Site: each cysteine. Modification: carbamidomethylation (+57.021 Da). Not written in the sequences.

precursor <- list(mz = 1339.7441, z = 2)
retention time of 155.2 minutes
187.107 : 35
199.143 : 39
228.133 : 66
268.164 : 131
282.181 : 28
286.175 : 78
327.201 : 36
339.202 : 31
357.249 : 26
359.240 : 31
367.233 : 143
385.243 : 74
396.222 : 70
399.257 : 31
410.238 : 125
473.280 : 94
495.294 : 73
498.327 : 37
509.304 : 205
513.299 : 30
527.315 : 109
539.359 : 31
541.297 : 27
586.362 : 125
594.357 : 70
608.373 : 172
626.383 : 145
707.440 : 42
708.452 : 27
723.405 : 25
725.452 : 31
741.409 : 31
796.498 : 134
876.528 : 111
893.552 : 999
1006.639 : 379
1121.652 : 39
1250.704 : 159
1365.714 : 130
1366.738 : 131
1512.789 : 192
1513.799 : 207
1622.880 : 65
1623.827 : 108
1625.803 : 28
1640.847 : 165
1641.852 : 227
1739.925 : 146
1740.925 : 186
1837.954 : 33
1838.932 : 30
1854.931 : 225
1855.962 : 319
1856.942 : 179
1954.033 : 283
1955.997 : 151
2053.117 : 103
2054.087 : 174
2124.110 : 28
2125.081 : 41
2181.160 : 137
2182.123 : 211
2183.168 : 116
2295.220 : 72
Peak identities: 359.240 is y3 +ALR | 473.280 is y4 +N | 586.362 is y5 +L | 796.498 is y7 +PI | 893.552 is y8 +P | 1006.639 is y9 +L | 1121.652 is y10 +D | 1250.704 is y11 +E | 1365.714 is y12 +D | 1512.789 is y13 +F | 1640.847 is y14 +Q | 1739.925 is y15 +V | 1854.931 is y16 +D | 1954.033 is y17 +V | 2053.117 is y18 +V | 2124.110 is y19 +A | 2181.160 is y20 +G | 199.143 is b2 +VV | 286.175 is b3 +S | 385.243 is b4 +V | 498.327 is b5 +I | 626.383 is b7 +GA | 725.452 is b8 +V | 876.528 is y8-NH3 | 1622.880 is y14-H2O | 1623.827 is y14-NH3 | 1837.954 is y16-NH3 | 268.164 is b3-H2O | 367.233 is b4-H2O | 608.373 is b7-H2O | 707.440 is b8-H2O | 357.249 is a4 | 187.107 is int(VS) | 228.133 is int(VQ) | 327.201 is int(GAVV) | 399.257 is int(VSVI) | 509.304 is int(PILNA) | 1513.799 is y13 isotope | 1641.852 is y14 isotope | 1740.925 is y15 isotope
Call: VVSVIGAVVDVQFDEDLPPILNALR
Confidence in the match: almost certain
Modified residues: none | Elemental formula: C122H200N30O37 | Monoisotopic mass: 2677.4691 Da | Intensity explained: 72% | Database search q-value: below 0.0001 | Source protein: ATP synthase subunit beta (MEDL_31158, A0A8S3S6H1) | Protein positions: 57-81 | Species: Mytilus edulis | Neutral mass: 2677.474 Da | Order not fixed by the main ion series: P19-I20, A23-R25

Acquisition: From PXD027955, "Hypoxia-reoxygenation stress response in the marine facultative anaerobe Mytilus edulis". Sampled organism(s): Mytilus edulis. Conditions of this sample: material: digestive gland mitochondria; extract: phosphoprotein enrichment; treatment: hypoxia-reoxygenation (10 min anoxia, 15 min reoxygenation). Enzyme: trypsin. The experiment used Q Exactive as its mass spectrometer.